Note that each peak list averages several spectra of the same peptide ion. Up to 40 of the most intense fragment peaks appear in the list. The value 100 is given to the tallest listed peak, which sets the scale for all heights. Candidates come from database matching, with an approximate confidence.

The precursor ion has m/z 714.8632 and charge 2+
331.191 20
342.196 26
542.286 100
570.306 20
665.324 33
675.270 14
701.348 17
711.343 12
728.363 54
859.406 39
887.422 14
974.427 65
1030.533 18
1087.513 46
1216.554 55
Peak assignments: y3 = 331.191, y5 = 542.286, y6 = 728.363, y7 = 859.406, y8 = 974.427, y9 = 1087.513, y10 = 1216.554, y11++ = 665.324, b3 = 342.196, b5 = 570.306, b6 = 701.348, b7 = 887.422, y6-NH3 = 711.343
Assignment: VIELDMWPNPSK (99%)
Share of listed intensity explained: 94%
Order not fixed by the main ion series: P8-N9, P10-K12

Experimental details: Organism of origin: Zea mays. The fragments were produced by CID.